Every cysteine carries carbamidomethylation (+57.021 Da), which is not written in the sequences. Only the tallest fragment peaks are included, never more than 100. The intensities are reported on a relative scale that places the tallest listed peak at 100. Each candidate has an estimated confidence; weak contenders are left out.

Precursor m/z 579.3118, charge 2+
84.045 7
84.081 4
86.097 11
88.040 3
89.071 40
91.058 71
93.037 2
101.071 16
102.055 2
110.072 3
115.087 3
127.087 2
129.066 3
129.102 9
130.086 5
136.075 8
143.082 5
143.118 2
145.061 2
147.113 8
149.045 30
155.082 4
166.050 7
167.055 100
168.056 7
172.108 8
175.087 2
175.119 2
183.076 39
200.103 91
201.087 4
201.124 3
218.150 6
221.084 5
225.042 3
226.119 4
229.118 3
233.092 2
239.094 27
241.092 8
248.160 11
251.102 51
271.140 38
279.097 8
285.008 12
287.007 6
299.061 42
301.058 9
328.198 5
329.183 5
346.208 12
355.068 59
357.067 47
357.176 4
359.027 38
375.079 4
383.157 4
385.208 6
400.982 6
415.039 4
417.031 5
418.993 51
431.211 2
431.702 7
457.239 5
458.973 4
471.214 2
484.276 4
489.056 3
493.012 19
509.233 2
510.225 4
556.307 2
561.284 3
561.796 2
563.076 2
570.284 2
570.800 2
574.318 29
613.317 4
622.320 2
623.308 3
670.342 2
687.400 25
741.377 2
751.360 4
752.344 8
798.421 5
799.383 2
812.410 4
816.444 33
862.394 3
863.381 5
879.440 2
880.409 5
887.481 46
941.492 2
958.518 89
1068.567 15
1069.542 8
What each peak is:
y1	147.113
y2	218.150
y3	346.208
y5	574.318
y6	687.400
y7	816.444
y8	887.481
y9	958.518
b2	200.103
b3	271.140
b5	471.214
b8	812.410
y1-H2O	129.102
y1-NH3	130.086
y2-NH3	201.124
y3-H2O	328.198
y3-NH3	329.183
y4-H2O	457.239
y5-H2O	556.307
y9-NH3	941.492
y10-H2O	1068.567
y10-NH3	1069.542
b2-NH3	183.076
a2	172.108
p-NH3²⁺	570.800
internal-VEQ	357.176
internal-AAEI	385.208
immonium E-H2O	84.045
immonium K-NH3	84.081
immonium L/I	86.097
immonium Q	101.071
immonium E	102.055
Peptide call: AQAAEIVEQAK
P(correct): 0.99
PTMs: none | Elemental formula: C49H84N14O18 | Calculated monoisotopic mass: 1156.6088 Da | Error: +0.2 ppm | Bond coverage: 8 of 10 | Protein: ATP synthase subunit b (atpF, Q9HT16) | Position in protein: 70-80

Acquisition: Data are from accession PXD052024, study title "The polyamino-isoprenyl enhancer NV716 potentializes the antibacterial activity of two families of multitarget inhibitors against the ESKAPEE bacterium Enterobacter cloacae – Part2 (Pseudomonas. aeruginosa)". Organism: Pseudomonas aeruginosa BWHPSA046. Lysate (1 mg/mL) incubated with CyC32yne 200 µM or DMSO overnight; click reaction with desthiobiotin-PEG3-azide; acetone precipitation; streptavidin enrichment; in-gel trypsin digestion; nanoLC-MS/MS on Q Exactive Plus (HCD). The peptides come from proteins digested with trypsin. Spectra were acquired on Q Exactive Plus. Peaks come from MaxQuant's processed lists, in which most multiply charged fragments are given as 1+.